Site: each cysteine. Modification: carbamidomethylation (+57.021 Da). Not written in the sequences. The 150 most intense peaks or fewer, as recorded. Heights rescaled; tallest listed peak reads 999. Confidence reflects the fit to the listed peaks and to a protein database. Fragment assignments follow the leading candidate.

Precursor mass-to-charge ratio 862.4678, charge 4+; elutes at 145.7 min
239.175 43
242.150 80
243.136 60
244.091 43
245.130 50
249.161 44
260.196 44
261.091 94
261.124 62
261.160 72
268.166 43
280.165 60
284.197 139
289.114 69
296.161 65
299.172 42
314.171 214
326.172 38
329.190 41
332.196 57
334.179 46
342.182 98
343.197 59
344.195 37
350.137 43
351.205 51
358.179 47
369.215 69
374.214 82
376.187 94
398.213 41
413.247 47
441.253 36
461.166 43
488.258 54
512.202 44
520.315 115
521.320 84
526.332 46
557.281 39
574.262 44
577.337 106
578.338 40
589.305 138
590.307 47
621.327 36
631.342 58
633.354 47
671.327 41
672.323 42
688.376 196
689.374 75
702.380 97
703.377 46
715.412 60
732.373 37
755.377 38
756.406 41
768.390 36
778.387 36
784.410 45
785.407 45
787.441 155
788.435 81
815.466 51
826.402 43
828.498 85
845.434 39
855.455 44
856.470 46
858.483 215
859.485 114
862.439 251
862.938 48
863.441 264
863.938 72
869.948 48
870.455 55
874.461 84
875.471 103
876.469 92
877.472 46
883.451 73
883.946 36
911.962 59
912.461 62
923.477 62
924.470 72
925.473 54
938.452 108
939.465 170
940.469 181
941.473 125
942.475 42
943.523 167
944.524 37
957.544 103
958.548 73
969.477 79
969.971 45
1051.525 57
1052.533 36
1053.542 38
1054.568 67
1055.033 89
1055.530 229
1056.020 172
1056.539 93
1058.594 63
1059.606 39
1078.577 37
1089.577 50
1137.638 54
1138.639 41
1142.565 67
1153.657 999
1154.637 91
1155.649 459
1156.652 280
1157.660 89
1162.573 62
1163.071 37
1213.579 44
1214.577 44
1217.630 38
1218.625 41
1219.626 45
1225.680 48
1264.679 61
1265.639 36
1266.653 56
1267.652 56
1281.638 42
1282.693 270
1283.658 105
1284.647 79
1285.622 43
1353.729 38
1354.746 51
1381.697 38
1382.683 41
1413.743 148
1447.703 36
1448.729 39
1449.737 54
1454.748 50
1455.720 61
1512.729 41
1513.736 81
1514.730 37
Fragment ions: 374.21 y3; 488.26 y4; 589.31 y5; 688.38 y6; 787.44 y7; 858.48 y8; 957.54 y9; 1058.59 y10; 1155.65 y11; 1354.75 y13; 284.20 b3; 526.33 b5; 1078.58 b10; 869.95 b16++; 1137.64 y11-H2O; 633.35 y12-H2O++; 242.15 internal LAG; 369.22 internal PTVA; 590.31 y5 isotope; 689.37 y6 isotope; 859.49 y8 isotope; 870.46 b16++ isotope; 958.55 y9 isotope; 1059.61 y10 isotope; 1138.64 y11-H2O isotope; 1156.65 y11 isotope; 1157.66 y11 2nd isotope
Suggested sequence: LAVLELGMNHPGETIYLAGIAQPTVAVVTNAQR
Confidence: good, 90%
Modified residues: none | Chemical formula: C153H252N42O46S | Calculated mass: 3445.8392 Da | Mass error: +0.9 ppm | Cleavages seen: 14 of 32 | Organism: Cupriavidus metallidurans | Precursor neutral mass: 3445.842 Da | Residues whose order the peaks leave open: L1-V3, L4-E5, L6-H10, P11-Y16, L17-I20, A21-Q22, A31-R33

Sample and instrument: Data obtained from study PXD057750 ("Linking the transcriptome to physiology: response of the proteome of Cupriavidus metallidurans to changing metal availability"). The sample was sourced from Cupriavidus metallidurans CH34. Sample details: medium: Tris-buffered mineral salt medium with sodium gluconate. The enzyme used for digestion was trypsin. Data were collected with HCD fragmentation on Orbitrap Exploris 480.